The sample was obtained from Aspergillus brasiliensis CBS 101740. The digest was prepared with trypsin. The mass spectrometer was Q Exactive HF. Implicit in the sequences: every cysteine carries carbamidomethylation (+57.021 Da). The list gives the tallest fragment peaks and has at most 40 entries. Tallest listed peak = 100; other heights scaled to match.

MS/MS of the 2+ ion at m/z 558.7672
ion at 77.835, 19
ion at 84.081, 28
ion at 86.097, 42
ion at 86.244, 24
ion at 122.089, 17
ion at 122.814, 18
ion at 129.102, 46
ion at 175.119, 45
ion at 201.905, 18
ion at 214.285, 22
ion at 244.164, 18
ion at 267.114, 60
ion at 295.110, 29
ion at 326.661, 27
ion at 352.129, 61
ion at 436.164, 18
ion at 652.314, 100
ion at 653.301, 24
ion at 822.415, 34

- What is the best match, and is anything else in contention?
  MYGIPENHR, probable

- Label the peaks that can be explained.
  immonium L/I (86.097) | y1 (175.119) | a2 (267.114) | b2 (295.110) | y5^2 (326.661) | b3 (352.129) | y5 (652.314) | y7 (822.415)

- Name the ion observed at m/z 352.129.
  m/z 352.129 = b3; the first 3 residues (MYG), charge 1+.

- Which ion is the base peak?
  m/z 652.314 is labelled y5, which refers to the last 5 residues (PENHR), charge 1+.

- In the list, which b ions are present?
  b2 and b3.